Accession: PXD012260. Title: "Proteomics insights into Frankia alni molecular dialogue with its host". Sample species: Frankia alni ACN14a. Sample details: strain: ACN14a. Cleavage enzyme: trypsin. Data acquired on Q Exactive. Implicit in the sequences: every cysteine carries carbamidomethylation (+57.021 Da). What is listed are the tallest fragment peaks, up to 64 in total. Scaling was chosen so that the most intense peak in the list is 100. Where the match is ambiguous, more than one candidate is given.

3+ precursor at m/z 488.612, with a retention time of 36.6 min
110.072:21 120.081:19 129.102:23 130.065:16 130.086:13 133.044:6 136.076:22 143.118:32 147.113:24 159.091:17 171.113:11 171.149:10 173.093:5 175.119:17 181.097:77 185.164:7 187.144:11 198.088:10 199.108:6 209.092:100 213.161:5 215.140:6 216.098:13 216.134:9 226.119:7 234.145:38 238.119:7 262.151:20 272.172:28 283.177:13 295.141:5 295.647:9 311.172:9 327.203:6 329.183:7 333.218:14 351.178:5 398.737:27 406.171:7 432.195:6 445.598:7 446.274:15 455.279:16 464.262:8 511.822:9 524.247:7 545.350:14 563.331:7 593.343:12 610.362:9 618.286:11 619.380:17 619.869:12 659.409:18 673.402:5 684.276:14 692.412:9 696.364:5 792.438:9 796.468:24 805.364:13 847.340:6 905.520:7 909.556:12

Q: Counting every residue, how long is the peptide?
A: Peptide length = 14 residues.

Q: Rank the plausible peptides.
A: EPGGTIIHNVIVSK
Confidence in the match: 99%

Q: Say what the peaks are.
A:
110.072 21 imm(H)
120.081 19 ?
129.102 23 y1-H2O+
130.065 16 ?
130.086 13 y1-NH3+
133.044 6 ?
136.076 22 ?
143.118 32 ?
147.113 24 y1+
159.091 17 ?
171.113 11 ?
171.149 10 ?
173.093 5 ?
175.119 17 ?
181.097 77 ?
185.164 7 ?
187.144 11 ?
198.088 10 internal GGT-H2O
199.108 6 a2+
209.092 100 b2-H2O+
213.161 5 ?
215.140 6 y4-NH3++
216.098 13 internal GGT
216.134 9 y2-H2O+
226.119 7 ?
234.145 38 y2+
238.119 7 ?
262.151 20 ?
272.172 28 ?
283.177 13 ?
295.141 5 ?
295.647 9 ?
311.172 9 ?
327.203 6 internal NVI
329.183 7 internal GGTI
333.218 14 ?
351.178 5 internal HNV
398.737 27 y7++
406.171 7 ?
432.195 6 ?
445.598 7 y13+++
446.274 15 y8-H2O++
455.279 16 y8++
464.262 8 internal IHNV
511.822 9 y9++
524.247 7 ?
545.350 14 ?
563.331 7 ?
593.343 12 ?
610.362 9 y12-H2O++
618.286 11 ?
619.380 17 ?
619.869 12 ?
659.409 18 y6+
673.402 5 ?
684.276 14 ?
692.412 9 ?
696.364 5 ?
792.438 9 ?
796.468 24 y7+
805.364 13 ?
847.340 6 ?
905.520 7 ?
909.556 12 y8+